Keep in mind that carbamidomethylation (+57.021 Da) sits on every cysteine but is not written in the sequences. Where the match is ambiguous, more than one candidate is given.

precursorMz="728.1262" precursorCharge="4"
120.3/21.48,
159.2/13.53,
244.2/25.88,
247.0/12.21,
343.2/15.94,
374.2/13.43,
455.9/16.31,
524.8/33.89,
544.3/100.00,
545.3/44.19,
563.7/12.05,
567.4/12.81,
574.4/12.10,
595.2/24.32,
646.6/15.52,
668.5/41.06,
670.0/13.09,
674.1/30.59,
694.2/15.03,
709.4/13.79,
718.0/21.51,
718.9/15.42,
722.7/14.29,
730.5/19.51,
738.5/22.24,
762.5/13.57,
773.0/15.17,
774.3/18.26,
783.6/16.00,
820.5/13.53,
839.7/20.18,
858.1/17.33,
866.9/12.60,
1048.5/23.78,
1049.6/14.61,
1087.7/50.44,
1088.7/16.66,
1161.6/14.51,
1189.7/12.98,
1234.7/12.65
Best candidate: WAIHPSQIDLANEVFTPSEAEVTKAR
Certainty: 99%
Modified residues: none
Molecular formula: C130H201N35O41
Error: +1.3 ppm
Matched intensity: 58%
Protein: CoA ester lyase (mclA, P71503)
Organism: Methylorubrum extorquens
Measured neutral mass: 2908.476 Da
Order taken from the database: W1-Q7, I8-D9, F15-T16, P17-E19, A20-E21, V22-T23, K24-R26
Ion assignments:
immonium F 120.3
immonium W 159.2
a(3) 343.2
y(3) 374.2
b(9)²⁺ 524.8
y(10)²⁺ 544.3
y(5) 574.4
y(12)²⁺ 668.5
b(12)²⁺ 674.1
y(13)²⁺ 718.0
b(13)²⁺ 738.5
y(7) 774.3
b(7) 820.5
y(15)²⁺ 839.7
b(9) 1048.5
b(9) 13C 1049.6
y(10) 1087.7
y(10) 13C 1088.7
b(10) 1161.6

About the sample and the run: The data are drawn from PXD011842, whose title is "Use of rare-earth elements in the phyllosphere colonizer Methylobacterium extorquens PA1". Organism(s): Methylorubrum extorquens PA1. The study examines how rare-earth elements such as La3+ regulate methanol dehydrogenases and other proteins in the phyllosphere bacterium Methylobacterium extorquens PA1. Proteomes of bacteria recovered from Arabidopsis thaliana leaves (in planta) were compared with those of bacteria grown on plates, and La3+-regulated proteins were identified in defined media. The sample: strain: PA1; material: bacterial cells. Proteins were proteolysed with trypsin. Spectra were recorded on Orbitrap Fusion using HCD fragmentation. Expect fragment mass errors of up to 0.5 m/z.